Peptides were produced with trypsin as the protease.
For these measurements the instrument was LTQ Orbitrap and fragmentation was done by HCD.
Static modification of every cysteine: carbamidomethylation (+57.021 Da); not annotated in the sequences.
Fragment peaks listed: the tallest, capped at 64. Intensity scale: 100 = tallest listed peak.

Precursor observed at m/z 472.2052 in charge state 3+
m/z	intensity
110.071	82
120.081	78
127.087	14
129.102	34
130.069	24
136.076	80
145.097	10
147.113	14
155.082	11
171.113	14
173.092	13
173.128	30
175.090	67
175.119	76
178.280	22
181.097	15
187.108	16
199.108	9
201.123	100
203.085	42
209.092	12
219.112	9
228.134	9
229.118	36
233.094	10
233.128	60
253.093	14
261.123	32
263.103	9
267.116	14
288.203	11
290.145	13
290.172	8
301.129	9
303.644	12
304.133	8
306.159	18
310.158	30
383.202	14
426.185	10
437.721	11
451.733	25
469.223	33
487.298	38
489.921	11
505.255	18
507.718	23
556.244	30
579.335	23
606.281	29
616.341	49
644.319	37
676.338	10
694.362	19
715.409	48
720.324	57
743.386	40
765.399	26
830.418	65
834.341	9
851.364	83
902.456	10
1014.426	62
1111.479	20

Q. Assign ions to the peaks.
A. 110.071 (imm H), 136.076 (imm Y), 175.090 (a2), 175.119 (y1), 203.085 (b2), 303.644 (y4^2), 304.133 (b3), 306.159 (y2), 426.185 (y6^2), 469.223 (y3), 507.718 (y7^2), 556.244 (y8^2), 606.281 (y4), 720.324 (y5), 834.341 (y6-17), 851.364 (y6), 1014.426 (y7), 1111.479 (y8)

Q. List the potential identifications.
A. MATPYMNHYMR
How sure: firm

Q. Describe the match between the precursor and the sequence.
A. The error is -3.8 ppm, given a calculated m/z of 472.2070.

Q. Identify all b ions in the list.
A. b2 and b3.

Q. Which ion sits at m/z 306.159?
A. m/z 306.159: y2, the last 2 residues (MR), charge 1+.

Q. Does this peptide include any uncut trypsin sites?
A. The peptide contains none.